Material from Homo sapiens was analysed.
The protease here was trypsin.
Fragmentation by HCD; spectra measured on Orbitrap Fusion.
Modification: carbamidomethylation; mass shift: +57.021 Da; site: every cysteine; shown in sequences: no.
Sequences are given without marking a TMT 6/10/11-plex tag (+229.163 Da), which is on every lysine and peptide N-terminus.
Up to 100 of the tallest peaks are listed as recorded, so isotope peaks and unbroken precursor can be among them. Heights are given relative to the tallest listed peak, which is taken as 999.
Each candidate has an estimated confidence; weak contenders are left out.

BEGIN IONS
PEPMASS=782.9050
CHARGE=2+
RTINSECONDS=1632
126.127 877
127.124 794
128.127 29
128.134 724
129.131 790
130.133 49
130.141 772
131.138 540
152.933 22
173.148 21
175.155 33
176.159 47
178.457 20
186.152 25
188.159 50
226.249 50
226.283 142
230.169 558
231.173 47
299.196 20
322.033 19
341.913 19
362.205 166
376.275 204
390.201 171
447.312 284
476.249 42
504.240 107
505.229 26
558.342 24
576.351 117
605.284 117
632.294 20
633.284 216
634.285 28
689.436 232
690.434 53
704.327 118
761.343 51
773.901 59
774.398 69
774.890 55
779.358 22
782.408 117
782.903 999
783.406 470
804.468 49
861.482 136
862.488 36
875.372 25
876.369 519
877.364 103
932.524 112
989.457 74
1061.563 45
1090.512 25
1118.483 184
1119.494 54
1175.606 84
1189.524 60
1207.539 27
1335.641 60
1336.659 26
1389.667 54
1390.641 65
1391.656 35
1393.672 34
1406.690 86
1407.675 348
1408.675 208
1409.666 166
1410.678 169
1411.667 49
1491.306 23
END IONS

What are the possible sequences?
CNEAGDIEAK
Match confidence: 99%
Other possibilities: nothing close

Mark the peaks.
126.13 tag reporter
127.12 tag reporter
128.13 tag reporter
128.13 tag reporter
129.13 tag reporter
130.13 tag reporter
130.14 tag reporter
131.14 tag reporter
230.17 whole tag
231.17 whole tag iso1
362.21 a1
376.28 y1
390.20 b1
447.31 y2
476.25 a2
504.24 b2
558.34 y3-H2O
576.35 y3
605.28 a3
633.28 b3
634.29 b3 iso1
689.44 y4
690.43 y4 iso1
704.33 b4
761.34 b5
773.90 prec-H2O++
774.40 prec-NH3++
782.90 prec++
783.41 prec++ iso1
804.47 y5
861.48 y6
862.49 y6 iso1
876.37 b6
932.52 y7
989.46 b7
1061.56 y8
1118.48 b8
1119.49 b8 iso1
1175.61 y9
1189.52 b9

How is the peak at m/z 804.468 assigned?
m/z 804.468 is identified as y5, representing the last 5 residues (DIEAK), charge 1+.

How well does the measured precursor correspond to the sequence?
Calculation gives m/z 782.9057, hence an error of -0.9 ppm.

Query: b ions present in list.
b1, b2, b3, b4, b5, b6, b7, b8 and b9.

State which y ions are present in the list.
y1, y2, y3, y4, y5, y6, y7, y8 and y9.